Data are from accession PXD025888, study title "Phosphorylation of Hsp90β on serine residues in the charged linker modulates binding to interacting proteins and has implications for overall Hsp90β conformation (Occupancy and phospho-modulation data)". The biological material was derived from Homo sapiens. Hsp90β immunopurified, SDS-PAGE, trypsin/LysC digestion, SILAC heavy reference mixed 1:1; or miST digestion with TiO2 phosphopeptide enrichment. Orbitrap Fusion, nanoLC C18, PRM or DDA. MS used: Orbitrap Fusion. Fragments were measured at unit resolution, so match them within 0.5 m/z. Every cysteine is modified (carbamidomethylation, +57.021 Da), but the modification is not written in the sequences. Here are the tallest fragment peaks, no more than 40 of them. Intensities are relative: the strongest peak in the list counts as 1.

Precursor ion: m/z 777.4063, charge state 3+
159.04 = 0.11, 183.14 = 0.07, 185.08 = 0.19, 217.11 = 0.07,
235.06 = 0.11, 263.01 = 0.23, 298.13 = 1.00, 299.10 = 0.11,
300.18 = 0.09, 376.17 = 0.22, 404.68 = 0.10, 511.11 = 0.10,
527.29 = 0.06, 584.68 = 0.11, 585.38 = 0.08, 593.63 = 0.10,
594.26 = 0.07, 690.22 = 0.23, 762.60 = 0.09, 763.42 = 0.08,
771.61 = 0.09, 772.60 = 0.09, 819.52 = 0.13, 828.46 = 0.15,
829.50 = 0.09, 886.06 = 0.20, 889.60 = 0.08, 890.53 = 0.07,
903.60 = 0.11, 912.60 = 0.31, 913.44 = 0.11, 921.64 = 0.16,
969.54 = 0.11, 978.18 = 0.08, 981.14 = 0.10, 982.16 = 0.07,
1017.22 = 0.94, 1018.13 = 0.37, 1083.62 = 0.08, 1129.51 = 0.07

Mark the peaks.
y1 +R[Label:13C(6)15N(4)]: 185.08
y2 +L: 298.13
y4 +ND: 527.29
y6^2 +R[Label:13C(6)15N(4)]D: 404.68
y9^2 +R[Label:13C(6)15N(4)]PD: 593.63
y13^2: 828.46
y14^2 +W: 921.64
y15^2 +L: 978.18
y16^3 +L: 690.22
b2 +FD: 263.01
b3 +L: 376.17
b16^2: 1017.22
y13-H2O^2: 819.52
y14-H2O^2: 912.60
a2: 235.06
imm. W: 159.04

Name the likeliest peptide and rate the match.
1. FDLLWLIQDR[Label:13C(6)15N(4)]PDR[Label:13C(6)15N(4)]DNDLR[Label:13C(6)15N(4)] | high

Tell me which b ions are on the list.
b2, b3 and b16.

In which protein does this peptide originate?
DNA replication licensing factor MCM7 (MCM7, P33993), residues 515 to 532.

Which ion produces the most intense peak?
Assignment for m/z 298.13: y2, i.e. the last 2 residues (LR), charge 1+.